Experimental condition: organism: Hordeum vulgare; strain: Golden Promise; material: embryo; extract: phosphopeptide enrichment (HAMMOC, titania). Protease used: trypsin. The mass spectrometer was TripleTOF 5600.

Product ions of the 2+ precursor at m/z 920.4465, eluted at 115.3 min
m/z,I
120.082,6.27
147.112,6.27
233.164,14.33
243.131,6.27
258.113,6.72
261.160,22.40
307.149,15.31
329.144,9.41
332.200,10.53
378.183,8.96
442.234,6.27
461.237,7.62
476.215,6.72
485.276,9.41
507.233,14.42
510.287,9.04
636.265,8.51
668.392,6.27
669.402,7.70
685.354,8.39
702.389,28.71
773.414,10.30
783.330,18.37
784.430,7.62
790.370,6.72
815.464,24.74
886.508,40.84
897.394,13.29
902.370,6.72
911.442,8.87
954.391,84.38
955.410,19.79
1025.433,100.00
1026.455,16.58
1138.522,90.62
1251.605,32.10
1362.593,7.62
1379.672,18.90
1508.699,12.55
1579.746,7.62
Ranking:
- FLAEQLLAGNFEEAC[Carbamidomethyl]K	99%
Elemental formula: C82H126N20O26S
Monoisotopic mass: 1838.8873 Da
Precursor error: -4.8 ppm
Explained intensity: 84%
Bond coverage: 14 of 15
Precursor neutral mass: 1838.878 Da
Order not fixed by the main ion series: F1-L2
Fragment ions: 1025.433 (y9+); 1138.522 (y10+); 954.391 (y8+); 886.508 (b8+); 1251.605 (y11+); 702.389 (b6+); 815.464 (b7+); 261.160 (b2+); 1379.672 (y12+); 783.330 (y6+); 307.149 (y2+); 507.233 (y4+); 233.164 (a2+); 897.394 (y7+); 1508.699 (y13+); 332.200 (b3+); 329.144 (int. AEQ); 378.183 (y3+); 911.442 (p-H2O++); 636.265 (y5+); 685.354 (b6-NH3+); 461.237 (b4+); 1579.746 (y14+); 790.370 (y14++); 120.082 (immonium F); 147.112 (y1+); 442.234 (int. LAEQ)